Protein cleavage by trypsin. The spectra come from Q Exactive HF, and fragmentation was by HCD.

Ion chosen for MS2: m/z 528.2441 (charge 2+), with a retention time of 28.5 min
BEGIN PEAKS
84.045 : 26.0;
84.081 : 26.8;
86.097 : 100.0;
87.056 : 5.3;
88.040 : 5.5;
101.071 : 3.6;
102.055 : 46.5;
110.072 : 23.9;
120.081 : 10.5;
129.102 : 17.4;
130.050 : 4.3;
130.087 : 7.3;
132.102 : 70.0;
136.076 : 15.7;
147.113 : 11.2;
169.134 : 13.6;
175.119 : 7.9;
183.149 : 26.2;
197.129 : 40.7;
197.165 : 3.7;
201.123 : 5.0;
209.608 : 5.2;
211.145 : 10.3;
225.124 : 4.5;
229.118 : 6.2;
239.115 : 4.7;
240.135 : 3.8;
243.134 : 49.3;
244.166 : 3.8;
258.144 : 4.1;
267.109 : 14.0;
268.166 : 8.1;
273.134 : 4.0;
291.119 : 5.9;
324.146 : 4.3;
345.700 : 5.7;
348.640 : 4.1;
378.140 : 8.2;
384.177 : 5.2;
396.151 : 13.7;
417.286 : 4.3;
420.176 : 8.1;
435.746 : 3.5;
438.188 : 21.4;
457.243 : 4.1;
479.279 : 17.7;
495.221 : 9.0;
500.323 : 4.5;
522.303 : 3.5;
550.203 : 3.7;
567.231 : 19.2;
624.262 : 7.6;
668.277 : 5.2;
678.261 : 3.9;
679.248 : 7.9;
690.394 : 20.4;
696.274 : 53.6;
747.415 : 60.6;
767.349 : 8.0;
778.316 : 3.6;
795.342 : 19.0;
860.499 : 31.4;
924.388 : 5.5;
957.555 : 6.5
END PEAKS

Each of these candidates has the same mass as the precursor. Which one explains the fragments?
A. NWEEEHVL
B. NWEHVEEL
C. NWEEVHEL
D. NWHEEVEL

Answer: D, NWHEEVEL. The b and y ions that match come to 2 for A, 4 for B, 3 for C and 7 for D.

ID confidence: 0.98
Identified fragments: imm(E-H2O) = 84.045 | imm(L/I) = 86.097 | a1 = 87.056 | imm(E) = 102.055 | imm(H) = 110.072 | y1 = 132.102 | internal EV-CO = 201.123 | internal EV = 229.118 | internal HE-CO = 239.115 | y2-H2O = 243.134 | internal HE = 267.109 | a2 = 273.134 | internal WH = 324.146 | b5²⁺ = 348.640 | internal HEE-H2O = 378.140 | internal HEE = 396.151 | b3-H2O = 420.176 | b3 = 438.188 | internal HEEV = 495.221 | b4-NH3 = 550.203 | b4 = 567.231 | a5 = 668.277 | b5-H2O = 678.261 | b5-NH3 = 679.248 | b5 = 696.274 | a6 = 767.349 | b6-NH3 = 778.316 | b6 = 795.342 | b7 = 924.388